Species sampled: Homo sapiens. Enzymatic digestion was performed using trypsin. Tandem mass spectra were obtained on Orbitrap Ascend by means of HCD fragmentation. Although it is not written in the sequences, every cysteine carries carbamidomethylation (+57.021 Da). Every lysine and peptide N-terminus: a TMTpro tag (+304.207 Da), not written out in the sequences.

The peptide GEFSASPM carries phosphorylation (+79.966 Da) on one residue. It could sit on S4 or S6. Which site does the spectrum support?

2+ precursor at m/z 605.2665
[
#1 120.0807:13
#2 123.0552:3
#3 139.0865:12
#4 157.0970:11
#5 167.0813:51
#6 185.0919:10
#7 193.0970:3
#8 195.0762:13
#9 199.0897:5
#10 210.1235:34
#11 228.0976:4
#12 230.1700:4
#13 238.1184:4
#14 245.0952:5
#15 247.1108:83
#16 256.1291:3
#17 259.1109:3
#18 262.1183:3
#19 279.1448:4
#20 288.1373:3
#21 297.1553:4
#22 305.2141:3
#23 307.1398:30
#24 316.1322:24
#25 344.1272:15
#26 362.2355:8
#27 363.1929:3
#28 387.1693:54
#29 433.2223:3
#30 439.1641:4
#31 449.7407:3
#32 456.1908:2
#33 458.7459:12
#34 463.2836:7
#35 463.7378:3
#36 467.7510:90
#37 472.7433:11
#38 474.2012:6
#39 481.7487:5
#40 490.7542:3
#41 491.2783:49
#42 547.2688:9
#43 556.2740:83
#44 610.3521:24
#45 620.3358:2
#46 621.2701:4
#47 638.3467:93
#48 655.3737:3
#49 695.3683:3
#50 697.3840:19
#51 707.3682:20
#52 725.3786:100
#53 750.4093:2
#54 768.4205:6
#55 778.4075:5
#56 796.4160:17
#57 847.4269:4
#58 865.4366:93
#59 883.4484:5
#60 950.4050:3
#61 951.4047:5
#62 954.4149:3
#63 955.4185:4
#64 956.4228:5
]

S6 accounts for b4 at 725.3786 and b5 at 796.4160, which S4 cannot do. It is on S6, making the peptide GEFSAS(ph)PM.

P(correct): 90%
Ions assigned:
247.1108	y2
362.2355	b1
491.2783	b2
638.3467	b3
725.3786	b4
796.4160	b5
316.1322	y3-98
387.1693	y4-98
474.2012	y5-98
621.2701	y6-98
620.3358	b3-18
707.3682	b4-18
778.4075	b5-18
865.4366	b6-98
463.2836	a2
610.3521	a3
697.3840	a4
768.4205	a5
556.2740	precursor-98^2
120.0807	immonium F
305.2141	intact tag